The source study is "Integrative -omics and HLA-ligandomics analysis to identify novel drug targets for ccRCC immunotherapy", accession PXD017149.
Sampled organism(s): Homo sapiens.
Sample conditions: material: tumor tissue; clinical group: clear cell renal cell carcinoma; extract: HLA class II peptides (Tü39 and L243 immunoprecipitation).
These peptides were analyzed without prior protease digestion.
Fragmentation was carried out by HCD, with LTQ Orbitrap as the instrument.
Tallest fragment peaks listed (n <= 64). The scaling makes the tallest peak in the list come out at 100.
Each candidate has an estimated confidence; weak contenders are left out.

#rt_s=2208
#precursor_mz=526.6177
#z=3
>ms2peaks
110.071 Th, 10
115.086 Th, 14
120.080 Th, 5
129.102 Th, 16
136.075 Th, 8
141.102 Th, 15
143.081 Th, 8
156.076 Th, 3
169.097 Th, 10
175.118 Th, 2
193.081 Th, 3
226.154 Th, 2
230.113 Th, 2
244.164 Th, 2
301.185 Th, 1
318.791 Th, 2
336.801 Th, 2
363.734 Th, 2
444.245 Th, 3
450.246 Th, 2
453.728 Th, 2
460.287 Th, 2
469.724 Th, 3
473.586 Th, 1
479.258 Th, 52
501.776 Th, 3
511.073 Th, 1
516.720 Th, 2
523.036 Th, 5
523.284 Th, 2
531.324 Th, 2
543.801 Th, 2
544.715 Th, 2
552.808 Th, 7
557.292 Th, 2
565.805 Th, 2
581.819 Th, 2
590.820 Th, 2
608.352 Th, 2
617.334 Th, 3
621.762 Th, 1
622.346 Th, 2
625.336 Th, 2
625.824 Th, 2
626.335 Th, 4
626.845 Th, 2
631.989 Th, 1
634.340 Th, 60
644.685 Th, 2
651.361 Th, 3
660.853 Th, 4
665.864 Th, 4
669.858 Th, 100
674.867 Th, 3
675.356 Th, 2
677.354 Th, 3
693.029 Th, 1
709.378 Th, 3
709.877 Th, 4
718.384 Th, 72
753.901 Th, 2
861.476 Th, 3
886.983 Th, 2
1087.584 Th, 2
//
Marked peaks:
  115.086 a2
  136.075 immonium Y
  141.102 internal AP-CO
  143.081 b2
  169.097 internal AP
  193.081 y2
  479.258 y13^3+
  543.801 y10-H2O^2+
  552.808 y10^2+
  625.336 y11-H2O^2+
  625.824 y11-NH3^2+
  634.340 y11^2+
  660.853 y12-H2O^2+
  669.858 y12^2+
  677.354 y6
  709.378 y13-H2O^2+
  709.877 y13-NH3^2+
  718.384 y13^2+
  753.901 y14^2+
  861.476 y8
  1087.584 y10-NH3
ID: AAPAYSRALSRQLSS, firm, 99%
PTMs: none
Intensity explained: 76%
Bond coverage: 8 of 14